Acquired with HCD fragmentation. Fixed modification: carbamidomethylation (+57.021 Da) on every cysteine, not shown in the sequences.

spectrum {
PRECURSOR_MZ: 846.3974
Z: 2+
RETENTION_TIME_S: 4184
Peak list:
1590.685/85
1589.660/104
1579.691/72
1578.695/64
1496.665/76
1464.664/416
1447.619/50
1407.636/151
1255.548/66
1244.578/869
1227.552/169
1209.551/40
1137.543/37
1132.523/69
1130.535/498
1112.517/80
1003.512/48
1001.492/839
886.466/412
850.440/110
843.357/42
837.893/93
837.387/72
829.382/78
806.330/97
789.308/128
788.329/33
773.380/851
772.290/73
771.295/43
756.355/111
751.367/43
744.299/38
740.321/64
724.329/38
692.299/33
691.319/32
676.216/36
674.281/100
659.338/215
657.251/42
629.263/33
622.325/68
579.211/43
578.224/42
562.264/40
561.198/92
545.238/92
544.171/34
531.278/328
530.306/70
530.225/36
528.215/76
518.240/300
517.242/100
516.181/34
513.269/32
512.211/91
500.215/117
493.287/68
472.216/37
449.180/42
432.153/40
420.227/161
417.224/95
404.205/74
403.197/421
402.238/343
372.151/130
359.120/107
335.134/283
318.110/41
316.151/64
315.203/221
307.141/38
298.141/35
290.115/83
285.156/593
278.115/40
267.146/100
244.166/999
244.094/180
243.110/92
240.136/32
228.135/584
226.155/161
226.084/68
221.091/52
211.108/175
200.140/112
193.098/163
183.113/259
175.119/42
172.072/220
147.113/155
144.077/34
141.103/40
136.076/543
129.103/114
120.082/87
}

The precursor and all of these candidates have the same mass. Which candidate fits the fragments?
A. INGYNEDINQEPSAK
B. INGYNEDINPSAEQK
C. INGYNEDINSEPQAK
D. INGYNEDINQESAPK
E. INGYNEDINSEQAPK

Choice D (INGYNEDINQESAPK).

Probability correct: 99%
Fragment ions: {"129.103": "y1-H2O", "136.076": "Y immonium", "144.077": "internal NG-CO", "147.113": "y1", "172.072": "internal NG", "193.098": "internal GY-CO", "200.140": "a2", "211.108": "b2-NH3", "221.091": "internal GY", "226.084": "internal NE-H2O", "226.155": "y2-H2O", "228.135": "b2", "243.110": "internal NQ", "244.094": "internal NE", "244.166": "y2", "267.146": "b3-H2O", "278.115": "internal YN", "285.156": "b3", "315.203": "y3", "335.134": "internal NGY", "359.120": "internal NED", "372.151": "internal NQE", "402.238": "y4", "449.180": "internal NGYN", "513.269": "y5-H2O", "531.278": "y5", "545.238": "b5-NH3", "562.264": "b5", "659.338": "y6", "674.281": "b6-NH3", "724.329": "y13-NH3^2", "756.355": "y7-NH3", "773.380": "y7", "788.329": "b7-H2O", "789.308": "b7-NH3", "806.330": "b7", "837.387": "prec-H2O^2", "837.893": "prec-NH3^2", "886.466": "y8", "1001.492": "y9", "1112.517": "y10-H2O", "1130.535": "y10", "1227.552": "y11-NH3", "1244.578": "y11", "1407.636": "y12", "1464.664": "y13", "1578.695": "y14", "1579.691": "y14 13C"}